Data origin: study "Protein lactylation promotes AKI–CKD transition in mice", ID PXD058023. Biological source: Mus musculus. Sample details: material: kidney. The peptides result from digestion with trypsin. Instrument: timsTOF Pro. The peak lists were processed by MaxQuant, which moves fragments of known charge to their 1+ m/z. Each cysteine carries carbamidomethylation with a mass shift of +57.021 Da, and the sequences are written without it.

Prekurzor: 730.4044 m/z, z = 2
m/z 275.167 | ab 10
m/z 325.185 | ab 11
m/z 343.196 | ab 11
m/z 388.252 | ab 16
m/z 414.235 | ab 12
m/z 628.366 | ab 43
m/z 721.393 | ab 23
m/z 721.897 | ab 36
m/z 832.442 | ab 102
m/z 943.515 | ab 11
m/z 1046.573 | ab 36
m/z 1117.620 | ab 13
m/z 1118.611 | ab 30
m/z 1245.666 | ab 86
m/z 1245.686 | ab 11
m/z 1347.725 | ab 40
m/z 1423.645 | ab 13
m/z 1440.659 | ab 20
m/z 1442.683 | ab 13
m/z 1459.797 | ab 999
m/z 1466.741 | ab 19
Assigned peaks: 275.167 y(2)+ +QK; 388.252 y(3)+ +I; 832.442 y(7)+; 1046.573 y(8)+ +K[hydroxyisobutyryl]; 1117.620 y(9)+ +A; 1245.666 y(10)+ +Q; 343.196 b(3)+ +LTQ; 414.235 b(4)+ +A; 628.366 b(5)+ +K[hydroxyisobutyryl]; 943.515 b(8)+ +VSE; 325.185 b(3)-H2O+; 721.393 p-H2O++; 721.897 p-NH3++; 1459.797 p+
Top hit: LTQAK[hydroxyisobutyryl]VSEEIQK, probable, 90%
Modifications: hydroxyisobutyrylation on K5
Calculated mass: 1458.7930 Da
Precursor error: +0.9 ppm
Bond coverage: 7 of 11
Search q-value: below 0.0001
Measured neutral mass: 1458.794 Da
Order taken from the database: L1-T2, V6-E8, Q11-K12